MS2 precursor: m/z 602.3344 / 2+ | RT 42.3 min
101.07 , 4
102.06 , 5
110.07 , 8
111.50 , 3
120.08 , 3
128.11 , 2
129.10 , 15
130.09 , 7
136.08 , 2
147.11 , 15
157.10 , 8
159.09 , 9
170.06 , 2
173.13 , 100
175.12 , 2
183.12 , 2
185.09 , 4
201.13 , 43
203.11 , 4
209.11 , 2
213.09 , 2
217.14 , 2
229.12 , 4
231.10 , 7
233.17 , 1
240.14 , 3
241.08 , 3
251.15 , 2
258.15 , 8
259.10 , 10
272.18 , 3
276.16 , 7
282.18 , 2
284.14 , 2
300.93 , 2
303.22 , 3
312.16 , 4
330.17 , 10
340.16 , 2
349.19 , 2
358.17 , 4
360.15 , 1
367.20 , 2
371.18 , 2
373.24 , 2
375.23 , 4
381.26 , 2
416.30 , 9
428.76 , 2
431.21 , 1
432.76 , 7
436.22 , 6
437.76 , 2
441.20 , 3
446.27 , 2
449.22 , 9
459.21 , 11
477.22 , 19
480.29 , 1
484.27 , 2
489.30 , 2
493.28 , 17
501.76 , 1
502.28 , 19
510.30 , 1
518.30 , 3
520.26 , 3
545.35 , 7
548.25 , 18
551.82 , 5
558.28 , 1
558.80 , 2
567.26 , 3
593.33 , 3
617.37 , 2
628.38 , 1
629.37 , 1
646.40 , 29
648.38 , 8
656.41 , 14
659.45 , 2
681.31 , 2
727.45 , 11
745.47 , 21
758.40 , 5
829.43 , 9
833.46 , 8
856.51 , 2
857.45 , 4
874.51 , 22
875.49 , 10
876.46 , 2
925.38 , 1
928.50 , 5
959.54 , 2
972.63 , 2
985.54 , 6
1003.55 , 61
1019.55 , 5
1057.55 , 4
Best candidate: [-17.0265]-QDLHAPLAVEK
Certainty: 90%
Could also be: none
Modifications: cyclisation to pyroglutamate on the N-terminus; Error: +20.5 ppm; Share of listed intensity explained: 26%; Bonds covered: 8 of 10; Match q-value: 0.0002
Ions assigned: {"147.11": "y1", "276.16": "y2", "375.23": "y3", "446.27": "y4", "656.41": "y6", "727.45": "y7", "432.76": "y8^2", "489.30": "y9^2", "340.16": "b3", "477.22": "b4", "548.25": "b5", "758.40": "b7", "829.43": "b8", "928.50": "b9", "1057.55": "b10", "129.10": "y1-H2O", "130.09": "y1-NH3", "258.15": "y2-H2O", "312.16": "a3", "449.22": "a4", "520.26": "a5", "282.18": "int APL", "381.26": "int PLAV", "510.30": "int PLAVE", "101.07": "imm. Q", "102.06": "imm. E", "110.07": "imm. H"}

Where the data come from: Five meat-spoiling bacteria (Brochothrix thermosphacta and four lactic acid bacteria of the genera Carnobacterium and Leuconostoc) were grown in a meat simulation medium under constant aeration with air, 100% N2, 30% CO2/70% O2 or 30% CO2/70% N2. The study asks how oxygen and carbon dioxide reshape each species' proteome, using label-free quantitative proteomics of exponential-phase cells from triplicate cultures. Sample conditions: material: bacterial cells; medium: meat simulation medium; time: exponential growth phase. Proteins were cut into peptides with trypsin. Run on Q Exactive HF-X, fragmented with HCD.